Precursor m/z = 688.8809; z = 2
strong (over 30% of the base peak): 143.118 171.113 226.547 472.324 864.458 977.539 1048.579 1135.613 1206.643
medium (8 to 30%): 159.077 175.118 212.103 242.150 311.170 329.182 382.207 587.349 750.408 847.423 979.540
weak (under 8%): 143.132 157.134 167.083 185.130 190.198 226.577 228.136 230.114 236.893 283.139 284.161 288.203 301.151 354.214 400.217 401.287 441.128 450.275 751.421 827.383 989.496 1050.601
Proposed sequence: AVASAINYDALIR
Certainty: high
Cleavages seen: 11 of 12
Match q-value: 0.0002
Neutral mass: 1375.747 Da
Peak assignments: a2 at 143.118; AI-CO internal at 157.134; AS internal at 159.077; b2 at 171.113; y1 at 175.118; AI internal at 185.130; ASA-H2O internal at 212.103; IN internal at 228.136; ASA internal at 230.114; b3 at 242.150; y2 at 288.203; b4-H2O at 311.170; b4 at 329.182; b5-H2O at 382.207; b5 at 400.217; y3 at 401.287; y4 at 472.324; y5 at 587.349; y6 at 750.408; y7-NH3 at 847.423; y7 at 864.458; y8 at 977.539; y9 at 1048.579; y10 at 1135.613; y11 at 1206.643

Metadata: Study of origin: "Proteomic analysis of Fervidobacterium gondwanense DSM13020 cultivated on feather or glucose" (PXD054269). The sample under study is from Fervidobacterium gondwanense DSM 13020. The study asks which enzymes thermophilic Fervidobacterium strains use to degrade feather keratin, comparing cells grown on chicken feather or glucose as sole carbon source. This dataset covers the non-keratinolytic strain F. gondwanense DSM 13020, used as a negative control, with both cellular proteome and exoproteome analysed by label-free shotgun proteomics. Sample details: strain: DSM 13020; genome: CP126501. The peptides result from digestion with trypsin. Data acquired on Orbitrap Exploris 480.